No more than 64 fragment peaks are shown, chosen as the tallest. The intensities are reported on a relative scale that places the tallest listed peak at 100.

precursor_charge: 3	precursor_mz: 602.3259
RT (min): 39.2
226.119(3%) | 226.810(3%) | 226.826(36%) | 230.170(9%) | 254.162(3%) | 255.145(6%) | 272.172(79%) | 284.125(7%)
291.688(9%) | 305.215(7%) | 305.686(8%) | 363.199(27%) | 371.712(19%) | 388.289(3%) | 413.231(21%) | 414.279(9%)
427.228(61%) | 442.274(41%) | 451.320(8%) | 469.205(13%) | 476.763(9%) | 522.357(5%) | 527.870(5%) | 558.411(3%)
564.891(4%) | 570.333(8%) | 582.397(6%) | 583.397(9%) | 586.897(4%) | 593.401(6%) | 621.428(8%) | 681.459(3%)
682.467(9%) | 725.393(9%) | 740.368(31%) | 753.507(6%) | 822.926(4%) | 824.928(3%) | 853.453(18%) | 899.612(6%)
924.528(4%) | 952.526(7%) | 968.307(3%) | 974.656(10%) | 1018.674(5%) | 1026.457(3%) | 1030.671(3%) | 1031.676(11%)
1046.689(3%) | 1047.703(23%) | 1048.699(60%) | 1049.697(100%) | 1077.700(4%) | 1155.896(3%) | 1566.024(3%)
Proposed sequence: [TMTpro]-HPADQVIPQQDPR [0.99]
PTMs: a TMTpro tag on the N-terminus
Share of listed intensity explained: 44%
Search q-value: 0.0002
Neutral mass: 1803.956 Da
Annotated peaks: 272.172 [y2], 740.368 [y6], 442.274 [b1], 305.686 [b3++], 725.393 [b4], 363.199 [b4++], 853.453 [b5], 427.228 [b5++], 952.526 [b6], 476.763 [b6++], 254.162 [y2-H2O], 255.145 [y2-NH3], 414.279 [a1], 924.528 [a6], 284.125 [internal PAD], 469.205 [internal PQQD], 305.215 [tag ion]

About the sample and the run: Digestion: trypsin. Analysis was carried out on Orbitrap Fusion Lumos.